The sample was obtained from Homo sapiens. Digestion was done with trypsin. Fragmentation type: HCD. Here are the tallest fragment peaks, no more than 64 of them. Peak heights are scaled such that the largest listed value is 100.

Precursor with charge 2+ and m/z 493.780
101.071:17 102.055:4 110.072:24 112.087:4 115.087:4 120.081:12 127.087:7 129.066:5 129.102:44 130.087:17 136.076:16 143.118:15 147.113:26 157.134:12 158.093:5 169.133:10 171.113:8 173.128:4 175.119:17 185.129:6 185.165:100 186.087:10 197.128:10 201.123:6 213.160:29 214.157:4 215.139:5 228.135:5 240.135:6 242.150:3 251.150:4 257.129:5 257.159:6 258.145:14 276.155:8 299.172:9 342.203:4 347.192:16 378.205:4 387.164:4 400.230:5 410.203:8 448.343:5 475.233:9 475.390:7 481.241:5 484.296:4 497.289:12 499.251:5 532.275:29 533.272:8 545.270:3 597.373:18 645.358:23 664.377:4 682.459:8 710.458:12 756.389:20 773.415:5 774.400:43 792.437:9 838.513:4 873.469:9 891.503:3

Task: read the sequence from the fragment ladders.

The precursor is at m/z 493.780, its charge is 2+, and its neutral mass is 985.545 Da.

y-ion ladder, read starting at the C-terminus, from H2O plus a proton (19.018):
y1 147.113: +128.095 = K
y2 276.155: +129.042 = E
y3 347.192: +71.037 = A
y5 532.275: +185.083 = a gap that fits A + N, or G + Q (order open)
y6 645.358: +113.083 = L/I
y7 774.400: +129.042 = maybe E
y8 873.469: +99.069 = V
Subtract the last y ion from the whole peptide (MH+): 113.08 = L/I

b ladder, read from the N-terminal end, beginning with a proton (1.007):
b2 213.160: +212.153 = a gap that fits L/I + V (order open)
b3 342.203: +129.043 = maybe E

That gives LV[gap 129.043]L[gap 185.083]AEK; these steps do not settle the rest. Each L may be isoleucine.

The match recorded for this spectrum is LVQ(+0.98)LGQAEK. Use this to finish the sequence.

Gap 129.043 -> Q(+0.98) (129.043)
Gap 185.083 -> GQ (185.080)
Total: 985.544 Da calculated, 985.545 Da from the precursor.

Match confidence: 99%
Peak labels: 101.071 [Q immonium] | 102.055 [E immonium] | 129.102 [y1-H2O] | 130.087 [y1-NH3] | 143.118 [internal-LG-CO] | 147.113 [y1] | 158.093 [internal-GQ-CO] | 171.113 [internal-LG] | 185.165 [a2] | 186.087 [internal-GQ] | 213.160 [b2] | 258.145 [y2-H2O] | 276.155 [y2] | 299.172 [internal-LGQ] | 342.203 [b3] | 347.192 [y3] | 532.275 [y5] | 645.358 [y6] | 756.389 [y7-H2O] | 774.400 [y7] | 873.469 [y8]